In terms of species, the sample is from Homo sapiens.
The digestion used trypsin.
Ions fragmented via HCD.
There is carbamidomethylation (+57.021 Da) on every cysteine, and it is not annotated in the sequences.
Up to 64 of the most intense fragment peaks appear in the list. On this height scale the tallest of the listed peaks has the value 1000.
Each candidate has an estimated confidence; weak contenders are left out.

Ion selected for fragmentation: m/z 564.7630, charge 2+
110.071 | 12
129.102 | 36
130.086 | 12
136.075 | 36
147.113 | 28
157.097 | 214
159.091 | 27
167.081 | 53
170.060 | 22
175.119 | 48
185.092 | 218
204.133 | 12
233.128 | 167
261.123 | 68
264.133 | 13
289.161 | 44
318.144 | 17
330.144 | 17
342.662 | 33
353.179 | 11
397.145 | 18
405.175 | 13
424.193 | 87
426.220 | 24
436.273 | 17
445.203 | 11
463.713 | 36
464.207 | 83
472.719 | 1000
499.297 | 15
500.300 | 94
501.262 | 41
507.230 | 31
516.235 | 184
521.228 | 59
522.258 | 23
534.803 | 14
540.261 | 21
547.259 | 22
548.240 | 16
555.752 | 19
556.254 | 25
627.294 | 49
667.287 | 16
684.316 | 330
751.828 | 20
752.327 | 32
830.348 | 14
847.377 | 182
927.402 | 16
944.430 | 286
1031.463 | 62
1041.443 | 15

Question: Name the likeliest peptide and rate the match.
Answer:
  PSPYGSNHNR, 0.99

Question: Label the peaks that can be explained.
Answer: imm. H (110.07); imm. Y (136.08); a2 (157.10); b2-H2O (167.08); y1 (175.12); b2 (185.09); internal-PY-CO (233.13); internal-PY (261.12); b3-H2O (264.13); y2 (289.16); internal-PYG (318.14); y6 2+ (342.66); internal-SPYG (405.18); y7 2+ (424.19); y3 (426.22); b4 (445.20); y8-H2O 2+ (463.71); y8-NH3 2+ (464.21); y8 2+ (472.72); y9-H2O 2+ (507.23); y9 2+ (516.24); y4 (540.26); prec-H2O 2+ (555.75); prec-NH3 2+ (556.25); y5 (627.29); y6-NH3 (667.29); y6 (684.32); y7-NH3 (830.35); y7 (847.38); y8-NH3 (927.40); y8 (944.43); y9 (1031.46)

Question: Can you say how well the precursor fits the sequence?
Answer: That is an error of +0.6 ppm, since the calculated m/z is 564.7627.

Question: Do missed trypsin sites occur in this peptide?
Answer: Zero.